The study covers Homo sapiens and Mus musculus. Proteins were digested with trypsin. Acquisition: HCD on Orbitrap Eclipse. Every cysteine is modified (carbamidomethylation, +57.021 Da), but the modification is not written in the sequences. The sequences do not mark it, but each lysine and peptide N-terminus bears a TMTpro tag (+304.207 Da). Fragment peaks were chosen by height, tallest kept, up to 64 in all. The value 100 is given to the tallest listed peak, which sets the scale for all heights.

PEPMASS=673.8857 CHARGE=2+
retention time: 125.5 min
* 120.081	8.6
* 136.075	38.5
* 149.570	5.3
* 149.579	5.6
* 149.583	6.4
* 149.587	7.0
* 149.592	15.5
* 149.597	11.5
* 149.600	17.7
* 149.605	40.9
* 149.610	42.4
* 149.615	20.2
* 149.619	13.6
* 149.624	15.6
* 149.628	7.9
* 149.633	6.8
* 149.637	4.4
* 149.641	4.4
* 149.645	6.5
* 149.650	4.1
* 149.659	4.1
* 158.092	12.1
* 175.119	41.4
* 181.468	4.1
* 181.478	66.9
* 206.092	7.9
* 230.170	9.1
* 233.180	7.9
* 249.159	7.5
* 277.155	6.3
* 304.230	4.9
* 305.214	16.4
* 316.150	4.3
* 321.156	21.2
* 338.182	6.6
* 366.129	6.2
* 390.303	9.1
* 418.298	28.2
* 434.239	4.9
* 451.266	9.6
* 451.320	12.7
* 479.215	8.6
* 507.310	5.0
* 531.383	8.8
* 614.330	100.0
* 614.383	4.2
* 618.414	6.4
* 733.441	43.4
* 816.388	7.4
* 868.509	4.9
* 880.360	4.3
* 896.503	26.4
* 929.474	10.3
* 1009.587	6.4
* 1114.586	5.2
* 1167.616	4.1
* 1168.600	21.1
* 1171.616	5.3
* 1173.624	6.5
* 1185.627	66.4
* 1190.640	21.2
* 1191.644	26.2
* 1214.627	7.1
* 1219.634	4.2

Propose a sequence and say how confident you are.
LLSDYLYR
ID confidence: 99%

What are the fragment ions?
175.119,y1
338.182,y2
451.266,y3
614.330,y4
816.388,y6
929.474,y7
418.298,b1
531.383,b2
618.414,b3
733.441,b4
896.503,b5
1009.587,b6
158.092,y1-NH3
321.156,y2-NH3
434.239,y3-NH3
390.303,a1
868.509,a5
316.150,int LSD
366.129,int SDY
479.215,int LSDY
136.075,immonium Y
305.214,whole tag